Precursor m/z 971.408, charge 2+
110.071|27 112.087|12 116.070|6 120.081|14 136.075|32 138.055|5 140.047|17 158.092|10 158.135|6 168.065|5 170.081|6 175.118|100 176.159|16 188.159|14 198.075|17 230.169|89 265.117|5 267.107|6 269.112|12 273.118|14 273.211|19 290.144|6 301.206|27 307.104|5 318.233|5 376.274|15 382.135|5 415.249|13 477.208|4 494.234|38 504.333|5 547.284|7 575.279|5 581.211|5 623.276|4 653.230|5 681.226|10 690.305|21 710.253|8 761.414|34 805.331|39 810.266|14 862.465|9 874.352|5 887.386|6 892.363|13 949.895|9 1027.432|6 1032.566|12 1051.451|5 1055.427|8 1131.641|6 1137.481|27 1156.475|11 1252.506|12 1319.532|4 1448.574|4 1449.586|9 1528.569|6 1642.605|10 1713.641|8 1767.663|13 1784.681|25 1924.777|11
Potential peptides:
1. (+229.16)-ANC(+57.02)DDSYTYEGFDR [secure]
Chemical formula: C79[13C]4H117N20[15N]O31S; Intensity explained: 60%; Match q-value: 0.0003; Source protein: ZP domain-containing protein (NEMVEDRAFT_v1g212811, A7SIJ8); Protein positions: 315-328; Neutral mass: 1940.801 Da; Order taken from the database: G11-F12
Peaks accounted for: imm(R-NH3) (112.09), imm(F) (120.08), imm(Y) (136.08), y1-NH3 (158.09), y1 (175.12), intact tag (230.17), int YT (265.12), y2-NH3 (273.12), a1 (273.21), y2 (290.14), b1 (301.21), b2 (415.25), y4-NH3 (477.21), y4 (494.23), a3 (547.28), b3 (575.28), y5 (623.28), b4 (690.31), b5 (805.33), b6-H2O (874.35), y7 (887.39), b6 (892.36), a7 (1027.43), b7 (1055.43), y9 (1137.48), b8 (1156.48), y10 (1252.51), b9 (1319.53), b10 (1448.57)

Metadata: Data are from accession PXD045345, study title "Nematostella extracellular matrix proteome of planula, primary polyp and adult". The sample under study is from Nematostella vectensis. Conditions of this sample: material: decellularized mesoglea (extracellular matrix). The digesting enzyme was trypsin. Tandem mass spectra were obtained on Q Exactive.